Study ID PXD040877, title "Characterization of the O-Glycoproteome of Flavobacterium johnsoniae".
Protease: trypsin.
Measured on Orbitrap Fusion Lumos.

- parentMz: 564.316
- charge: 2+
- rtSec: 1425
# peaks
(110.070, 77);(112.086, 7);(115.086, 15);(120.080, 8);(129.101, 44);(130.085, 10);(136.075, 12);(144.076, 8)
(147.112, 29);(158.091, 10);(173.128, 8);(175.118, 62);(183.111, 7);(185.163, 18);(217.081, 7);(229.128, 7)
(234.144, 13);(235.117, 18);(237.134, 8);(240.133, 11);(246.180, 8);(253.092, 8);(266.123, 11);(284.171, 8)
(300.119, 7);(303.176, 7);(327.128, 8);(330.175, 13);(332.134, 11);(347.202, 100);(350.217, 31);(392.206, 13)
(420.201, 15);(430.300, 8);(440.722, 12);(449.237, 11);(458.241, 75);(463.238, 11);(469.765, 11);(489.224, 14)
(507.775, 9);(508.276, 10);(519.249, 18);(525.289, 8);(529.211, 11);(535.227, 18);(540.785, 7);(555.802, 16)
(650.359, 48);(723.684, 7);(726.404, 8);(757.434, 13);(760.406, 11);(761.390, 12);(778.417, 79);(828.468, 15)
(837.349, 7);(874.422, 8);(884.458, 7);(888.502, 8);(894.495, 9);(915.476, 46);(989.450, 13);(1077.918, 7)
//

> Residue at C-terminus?
Arginine (R)

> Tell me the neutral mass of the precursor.
That works out to 1126.617 Da: (m/z − 1.00728) × 2.

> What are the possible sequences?
1) IVHQSFLQR - 99%

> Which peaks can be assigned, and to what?
immonium H (110.070) | immonium R-NH3 (112.086) | immonium F (120.080) | y(1)-NH3 (158.091) | y(1) (175.118) | a(2) (185.163) | int. VH (237.134) | int. HQ (266.123) | y(2) (303.176) | b(3) (350.217) | y(7)-H2O++ (449.237) | y(7)++ (458.241) | y(8)++ (507.775) | y(8)++ isotope (508.276) | prec-NH3++ (555.802) | y(5) (650.359) | y(6)-H2O (760.406) | y(6)-NH3 (761.390) | y(6) (778.417) | y(7) (915.476)

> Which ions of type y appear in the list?
y1, y2, y5, y6, y7 and y8.